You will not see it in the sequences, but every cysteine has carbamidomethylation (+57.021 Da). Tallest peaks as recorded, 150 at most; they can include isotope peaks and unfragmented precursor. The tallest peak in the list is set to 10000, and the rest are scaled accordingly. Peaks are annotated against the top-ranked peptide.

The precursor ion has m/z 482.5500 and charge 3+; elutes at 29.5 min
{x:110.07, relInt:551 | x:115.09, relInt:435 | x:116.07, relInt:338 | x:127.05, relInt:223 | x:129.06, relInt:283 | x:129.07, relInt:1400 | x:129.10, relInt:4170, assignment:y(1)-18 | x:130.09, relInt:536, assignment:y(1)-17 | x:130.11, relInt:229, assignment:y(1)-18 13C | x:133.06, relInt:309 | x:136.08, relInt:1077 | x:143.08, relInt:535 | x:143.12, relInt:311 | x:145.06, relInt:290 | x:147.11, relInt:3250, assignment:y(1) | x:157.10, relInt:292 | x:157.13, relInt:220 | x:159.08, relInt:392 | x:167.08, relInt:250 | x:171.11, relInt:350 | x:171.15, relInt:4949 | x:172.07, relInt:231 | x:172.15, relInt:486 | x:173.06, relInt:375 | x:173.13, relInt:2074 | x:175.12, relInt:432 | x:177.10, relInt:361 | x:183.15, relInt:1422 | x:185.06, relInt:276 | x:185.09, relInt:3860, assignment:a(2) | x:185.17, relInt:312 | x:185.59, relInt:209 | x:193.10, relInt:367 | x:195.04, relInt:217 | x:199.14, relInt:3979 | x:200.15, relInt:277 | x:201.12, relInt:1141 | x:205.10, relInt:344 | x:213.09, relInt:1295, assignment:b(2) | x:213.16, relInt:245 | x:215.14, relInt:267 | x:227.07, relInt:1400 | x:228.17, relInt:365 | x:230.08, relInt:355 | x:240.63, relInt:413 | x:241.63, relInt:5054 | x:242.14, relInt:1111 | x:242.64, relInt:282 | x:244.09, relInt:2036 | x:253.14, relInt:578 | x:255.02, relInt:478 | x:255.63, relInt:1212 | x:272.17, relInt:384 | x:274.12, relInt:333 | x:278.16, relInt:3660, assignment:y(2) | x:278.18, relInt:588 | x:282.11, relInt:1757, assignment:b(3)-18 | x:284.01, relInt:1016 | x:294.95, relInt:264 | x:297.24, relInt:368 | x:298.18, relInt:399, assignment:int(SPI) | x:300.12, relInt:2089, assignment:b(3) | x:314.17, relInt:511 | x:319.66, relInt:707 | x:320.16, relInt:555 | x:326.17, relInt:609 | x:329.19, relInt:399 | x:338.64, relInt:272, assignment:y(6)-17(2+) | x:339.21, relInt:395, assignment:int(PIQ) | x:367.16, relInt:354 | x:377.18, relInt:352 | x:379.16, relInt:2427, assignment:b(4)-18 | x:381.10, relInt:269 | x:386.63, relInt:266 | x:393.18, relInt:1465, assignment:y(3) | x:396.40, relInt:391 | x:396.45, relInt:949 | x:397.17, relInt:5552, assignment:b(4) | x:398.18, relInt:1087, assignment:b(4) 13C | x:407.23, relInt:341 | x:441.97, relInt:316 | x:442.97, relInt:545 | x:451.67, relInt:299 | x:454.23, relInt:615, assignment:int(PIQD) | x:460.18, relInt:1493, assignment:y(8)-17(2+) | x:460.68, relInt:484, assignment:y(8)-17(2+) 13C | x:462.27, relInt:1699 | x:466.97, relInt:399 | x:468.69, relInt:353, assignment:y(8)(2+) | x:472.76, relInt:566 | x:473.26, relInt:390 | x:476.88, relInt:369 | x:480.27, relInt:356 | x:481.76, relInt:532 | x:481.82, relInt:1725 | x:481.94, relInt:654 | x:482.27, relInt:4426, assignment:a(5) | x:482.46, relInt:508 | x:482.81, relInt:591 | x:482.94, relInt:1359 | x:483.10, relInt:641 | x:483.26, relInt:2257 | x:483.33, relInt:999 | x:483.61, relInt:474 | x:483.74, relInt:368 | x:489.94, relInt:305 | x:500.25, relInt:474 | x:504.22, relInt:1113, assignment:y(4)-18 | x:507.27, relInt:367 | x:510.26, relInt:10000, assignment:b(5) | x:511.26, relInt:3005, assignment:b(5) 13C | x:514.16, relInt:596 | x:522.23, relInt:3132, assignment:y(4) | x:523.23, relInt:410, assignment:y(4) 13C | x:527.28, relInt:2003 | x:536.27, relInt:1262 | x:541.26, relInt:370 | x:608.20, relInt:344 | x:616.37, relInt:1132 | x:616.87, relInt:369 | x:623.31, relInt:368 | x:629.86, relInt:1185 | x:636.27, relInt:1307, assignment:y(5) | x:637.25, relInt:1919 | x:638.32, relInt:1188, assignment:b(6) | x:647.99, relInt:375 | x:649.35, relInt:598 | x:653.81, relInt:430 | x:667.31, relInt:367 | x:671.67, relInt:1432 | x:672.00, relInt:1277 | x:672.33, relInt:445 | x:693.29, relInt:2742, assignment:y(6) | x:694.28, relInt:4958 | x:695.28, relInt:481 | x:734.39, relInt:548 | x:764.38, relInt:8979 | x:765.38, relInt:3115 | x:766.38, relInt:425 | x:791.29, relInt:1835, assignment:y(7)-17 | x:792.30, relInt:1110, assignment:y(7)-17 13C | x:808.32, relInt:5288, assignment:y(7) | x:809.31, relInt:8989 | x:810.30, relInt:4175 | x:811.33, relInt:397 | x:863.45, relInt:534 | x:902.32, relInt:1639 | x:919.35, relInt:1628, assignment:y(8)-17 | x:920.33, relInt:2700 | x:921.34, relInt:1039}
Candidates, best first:
#1 DPSPIQDGNEDMK, 99%
Chemical formula: C58H92N16O25S
Share of listed intensity explained: 39%
Backbone bonds with an ion: 11 of 12
From protein: Calcium/calmodulin-dependent protein kinase type IV (CAMK4, Q16566)
Precursor neutral mass: 1444.628 Da

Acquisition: This one is from Homo sapiens. Digestion was done with trypsin. How were the ions fragmented? By HCD.